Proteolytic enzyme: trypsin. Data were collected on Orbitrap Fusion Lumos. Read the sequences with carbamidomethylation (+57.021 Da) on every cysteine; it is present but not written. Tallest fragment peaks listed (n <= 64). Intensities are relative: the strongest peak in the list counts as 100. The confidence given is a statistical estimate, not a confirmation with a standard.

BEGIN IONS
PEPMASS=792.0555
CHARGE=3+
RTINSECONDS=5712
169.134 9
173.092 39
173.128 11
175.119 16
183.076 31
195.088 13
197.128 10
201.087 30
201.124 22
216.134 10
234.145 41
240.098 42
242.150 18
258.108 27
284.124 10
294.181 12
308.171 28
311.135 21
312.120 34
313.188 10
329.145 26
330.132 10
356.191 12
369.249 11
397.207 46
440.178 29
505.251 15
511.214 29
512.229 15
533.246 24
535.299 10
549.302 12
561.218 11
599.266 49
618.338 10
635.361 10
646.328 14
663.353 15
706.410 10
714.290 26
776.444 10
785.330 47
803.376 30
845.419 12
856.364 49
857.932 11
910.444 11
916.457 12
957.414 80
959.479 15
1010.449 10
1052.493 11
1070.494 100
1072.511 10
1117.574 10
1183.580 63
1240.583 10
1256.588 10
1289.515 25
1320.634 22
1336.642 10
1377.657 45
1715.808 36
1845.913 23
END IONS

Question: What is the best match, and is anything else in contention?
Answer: EAEQALQNLGHILTAADSDYSK, 0.99

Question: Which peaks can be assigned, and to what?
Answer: 173.092 a2; 183.076 b2-H2O; 195.088 internal GH; 201.087 b2; 216.134 y2-H2O; 234.145 y2; 240.098 internal EQ-H2O; 242.150 internal LQ; 258.108 internal EQ; 308.171 internal LGH; 311.135 internal AEQ-H2O; 312.120 b3-H2O; 313.188 internal QAL; 329.145 internal AEQ; 330.132 b3; 356.191 internal LQN; 397.207 y3; 440.178 b4-H2O; 511.214 b5-H2O; 512.229 y4; 599.266 y5; 714.290 y6; 785.330 y7; 856.364 y8; 857.932 y16-H2O²⁺; 957.414 y9; 1052.493 y10-H2O; 1070.494 y10; 1183.580 y11; 1320.634 y12; 1377.657 y13; 1715.808 y16-NH3; 1845.913 y17

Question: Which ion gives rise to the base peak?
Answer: Identity of m/z 1070.494: y10 - the last 10 residues (LTAADSDYSK), charge 1+.

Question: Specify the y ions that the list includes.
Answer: y2, y3, y4, y5, y6, y7, y8, y9, y10, y11, y12, y13 and y17.

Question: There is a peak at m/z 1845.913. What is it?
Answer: The peak at m/z 1845.913 is the ion y17, which here means the last 17 residues (LQNLGHILTAADSDYSK), charge 1+.